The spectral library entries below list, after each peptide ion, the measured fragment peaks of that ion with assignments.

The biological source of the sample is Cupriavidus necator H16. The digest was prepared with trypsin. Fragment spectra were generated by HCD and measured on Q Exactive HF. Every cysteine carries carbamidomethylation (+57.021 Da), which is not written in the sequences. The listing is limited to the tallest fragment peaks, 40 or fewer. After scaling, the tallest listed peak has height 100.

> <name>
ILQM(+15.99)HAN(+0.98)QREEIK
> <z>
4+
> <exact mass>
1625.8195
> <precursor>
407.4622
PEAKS
[129.102] 71 <y1-H2O+>
[130.087] 37 <y1-NH3+>
[131.118] 19
[133.086] 69
[136.076] 84
[147.113] 77 <y1+>
[157.134] 100
[173.092] 52
[185.129] 55
[199.181] 56 <a2+>
[201.087] 45
[260.197] 50 <y2+>
[272.125] 45
[315.177] 19
[318.682] 19
[336.666] 20
[379.177] 55
[388.881] 49
[392.865] 20
[401.725] 67 <y6++>
[414.246] 37
[418.198] 49
[421.717] 23
[440.223] 19
[440.554] 45
[453.717] 21
[461.555] 42
[461.884] 20
[477.233] 58 <b8++>
[478.244] 39
[505.255] 40 <y12+++>
[509.233] 51
[518.238] 43
[553.760] 69
[562.729] 22
[563.291] 40 <y9++>
[604.804] 20 <y10-CH4SO++>
[608.327] 45
[636.808] 44 <y10++>
[672.324] 21
How sure: high

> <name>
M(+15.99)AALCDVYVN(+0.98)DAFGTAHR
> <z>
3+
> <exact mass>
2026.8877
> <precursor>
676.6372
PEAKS
[155.081] 9 <b2-CH4SO+>
[157.134] 12
[175.119] 28 <y1+>
[191.085] 32 <a2+>
[209.104] 22 <internal AH>
[219.080] 54 <b2+>
[223.155] 21
[226.119] 12 <b3-CH4SO+>
[235.144] 14 <internal VY-CO>
[251.150] 16
[263.139] 9 <internal VY>
[276.065] 18 <internal CD>
[290.117] 33 <b3+>
[312.177] 11 <y2+>
[375.133] 17 <internal CDV>
[383.215] 11 <y3+>
[389.146] 11 <internal LCD>
[403.201] 10 <b4+>
[484.262] 11 <y4+>
[495.225] 11 <y9++>
[541.285] 58 <y5+>
[544.761] 9 <y10++>
[678.258] 22 <b6+>
[688.352] 50 <y6+>
[713.328] 15 <b7-CH4SO+>
[759.389] 43 <y7+>
[777.327] 35 <b7+>
[874.417] 26 <y8+>
[876.392] 13 <b8-CH4SO+>
[940.389] 19 <b8+>
[971.434] 9 <y9-H2O+>
[972.424] 10 <y9-NH3+>
[988.459] 32
[989.446] 100 <y9+>
[1087.527] 13
[1088.515] 45 <y10+>
[1101.607] 22
[1143.690] 14
[1250.595] 13
[1251.582] 25 <y11+>
How sure: very high

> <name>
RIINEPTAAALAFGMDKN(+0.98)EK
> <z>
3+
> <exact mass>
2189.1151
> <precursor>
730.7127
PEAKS
[175.119] 13
[199.181] 16 <internal II-CO>
[201.124] 13
[209.392] 16
[227.175] 17 <internal II>
[258.145] 33 <y2-H2O+>
[276.155] 36 <y2+>
[304.129] 13
[322.140] 14
[391.183] 23 <y3+>
[399.223] 12
[403.729] 19 <b7-H2O++>
[412.735] 17 <b7++>
[439.248] 77 <b8-H2O++>
[448.253] 33 <b8++>
[474.243] 15
[483.772] 75 <b9++>
[485.220] 19 <y8++>
[519.290] 58 <b10++>
[547.218] 13
[626.363] 34 <b5+>
[694.282] 16
[765.330] 21
[806.454] 23 <b7-H2O+>
[822.366] 53 <y7+>
[824.468] 19 <b7+>
[895.503] 37 <b8+>
[939.442] 12
[946.478] 43
[947.481] 88
[957.992] 38 <b18++>
[966.538] 40 <b9+>
[969.435] 63 <y8+>
[1037.576] 100 <b10+>
[1040.473] 68 <y9+>
[1150.658] 17 <b11+>
[1153.556] 28 <y10+>
[1221.696] 25 <b12+>
[1224.591] 18 <y11+>
[1232.615] 19
How sure: very high

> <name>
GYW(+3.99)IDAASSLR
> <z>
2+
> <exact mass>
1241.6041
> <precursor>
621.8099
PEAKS
[86.097] 30 <immonium L/I>
[102.055] 3
[110.072] 5
[120.045] 3
[120.081] 6
[129.102] 5
[136.076] 22 <immonium Y>
[143.118] 4
[146.060] 7
[157.097] 3
[163.087] 21
[171.113] 3
[173.092] 6
[174.055] 21
[175.119] 10 <y1+>
[191.082] 13
[193.097] 72 <a2+>
[199.181] 4
[201.124] 3 <internal SL>
[210.849] 4
[221.092] 50 <b2+>
[238.119] 6
[241.133] 3
[245.077] 3
[259.144] 3
[272.161] 3
[276.171] 9
[354.145] 4 <internal YW(+3.99)>
[375.236] 4 <y3+>
[411.166] 22 <b3+>
[462.268] 13 <y4+>
[533.305] 16 <y5+>
[604.342] 36 <y6+>
[674.385] 3
[719.369] 100 <y7+>
[832.453] 50 <y8+>
[887.461] 3
[1005.504] 3 <y9-NH3+>
[1017.527] 3
[1022.529] 11 <y9+>
How sure: high